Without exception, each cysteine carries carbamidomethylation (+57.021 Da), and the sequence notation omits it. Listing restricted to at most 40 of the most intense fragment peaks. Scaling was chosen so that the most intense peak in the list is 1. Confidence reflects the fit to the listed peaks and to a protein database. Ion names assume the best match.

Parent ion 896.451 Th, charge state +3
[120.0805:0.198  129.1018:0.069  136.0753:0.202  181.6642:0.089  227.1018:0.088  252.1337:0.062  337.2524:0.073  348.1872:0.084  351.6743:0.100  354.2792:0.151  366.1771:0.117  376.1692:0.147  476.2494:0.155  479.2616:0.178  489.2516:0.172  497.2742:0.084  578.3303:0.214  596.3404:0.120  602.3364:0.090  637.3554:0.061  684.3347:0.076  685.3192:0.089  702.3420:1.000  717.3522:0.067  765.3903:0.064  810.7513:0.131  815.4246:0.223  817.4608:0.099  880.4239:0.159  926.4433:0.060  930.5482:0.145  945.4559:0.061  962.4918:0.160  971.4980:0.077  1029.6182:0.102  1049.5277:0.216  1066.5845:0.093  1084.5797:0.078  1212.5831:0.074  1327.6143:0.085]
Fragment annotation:
* 348.1872 = y3 +NSK
* 476.2494 = y5 +GA
* 702.3420 = y7 +PE
* 351.6743 = y7²⁺
* 815.4246 = y8 +L
* 962.4918 = y9 +F
* 1049.5277 = y10 +S
* 1212.5831 = y11 +Y
* 1327.6143 = y12 +D
* 497.2742 = b6
* 596.3404 = b7 +V
* 971.4980 = b10 +PMF
* 1084.5797 = b11 +L
* 129.1018 = y1-H2O
* 684.3347 = y7-H2O
* 685.3192 = y7-NH3
* 945.4559 = y9-NH3
* 366.1771 = b5-H2O
* 479.2616 = b6-H2O
* 578.3303 = b7-H2O
* 1066.5845 = b11-H2O
* 227.1018 = PE internal
* 376.1692 = PMF internal
* 489.2516 = PMFL internal
* 602.3364 = PMFLL internal
* 120.0805 = imm(F)
* 136.0753 = imm(Y)
Peptide candidates: {"GGPATIVPMFLLYDYSFLPEGANSK": "99%"}
PTMs: none; Formula: C126H187N27O36S; Share of listed intensity explained: 77%; Cleavages seen: 12 of 24; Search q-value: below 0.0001; Species: Mycobacterium tuberculosis; Order not fixed by the main ion series: G1-I6, P8-F10, L12-Y13, P19-E20, G21-A22, N23-K25

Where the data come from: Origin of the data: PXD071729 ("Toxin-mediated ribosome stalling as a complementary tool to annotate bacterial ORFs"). In terms of species, the sample is from Mycobacterium tuberculosis H37Rv. Proteolysis: trypsin. Instrument used: Orbitrap Eclipse.